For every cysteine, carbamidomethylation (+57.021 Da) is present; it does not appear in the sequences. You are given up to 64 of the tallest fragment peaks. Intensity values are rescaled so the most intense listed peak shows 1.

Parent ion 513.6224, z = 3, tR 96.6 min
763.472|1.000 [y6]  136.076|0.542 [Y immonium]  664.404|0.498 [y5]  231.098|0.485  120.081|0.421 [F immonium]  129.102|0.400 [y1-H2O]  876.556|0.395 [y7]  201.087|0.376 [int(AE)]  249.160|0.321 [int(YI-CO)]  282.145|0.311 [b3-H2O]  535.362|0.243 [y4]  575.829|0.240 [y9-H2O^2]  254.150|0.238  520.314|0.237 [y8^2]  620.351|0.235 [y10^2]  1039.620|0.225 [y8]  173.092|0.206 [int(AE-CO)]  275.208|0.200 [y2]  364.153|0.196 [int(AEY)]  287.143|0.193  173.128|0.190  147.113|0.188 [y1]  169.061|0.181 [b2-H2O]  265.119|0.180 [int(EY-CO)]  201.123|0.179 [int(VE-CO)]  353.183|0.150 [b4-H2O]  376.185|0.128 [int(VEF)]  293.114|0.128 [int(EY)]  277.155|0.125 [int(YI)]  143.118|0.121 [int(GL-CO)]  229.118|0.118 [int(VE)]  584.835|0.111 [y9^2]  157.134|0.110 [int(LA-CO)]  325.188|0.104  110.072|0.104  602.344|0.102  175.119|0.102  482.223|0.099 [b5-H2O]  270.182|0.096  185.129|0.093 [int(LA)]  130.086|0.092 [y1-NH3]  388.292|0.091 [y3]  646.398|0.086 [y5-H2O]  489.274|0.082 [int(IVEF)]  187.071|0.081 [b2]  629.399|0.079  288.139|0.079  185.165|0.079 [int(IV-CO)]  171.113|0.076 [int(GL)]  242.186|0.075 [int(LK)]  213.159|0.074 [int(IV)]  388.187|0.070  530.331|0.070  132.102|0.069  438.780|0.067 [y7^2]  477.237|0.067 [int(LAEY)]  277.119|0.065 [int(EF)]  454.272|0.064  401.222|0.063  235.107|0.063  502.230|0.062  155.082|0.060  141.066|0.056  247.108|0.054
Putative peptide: EGLAEYIVEFLKK
Est. probability: 99%
PTMs: none | Chemical formula: C73H115N15O21 | Monoisotopic mass: 1537.8392 Da | Intensity explained: 79% | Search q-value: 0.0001 | Protein: DNA mismatch repair protein Mlh1 (MLH1, P40692) | Taxon: Homo sapiens | Residues whose order the peaks leave open: E1-G2

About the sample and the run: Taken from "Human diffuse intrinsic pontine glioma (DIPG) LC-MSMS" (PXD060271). The biological source of the sample is Homo sapiens. Conditions of this sample: material: cells; extract: anti-Flag immunoprecipitation. For digestion, trypsin was used. Tandem mass spectra were obtained on Q Exactive HF by means of HCD fragmentation.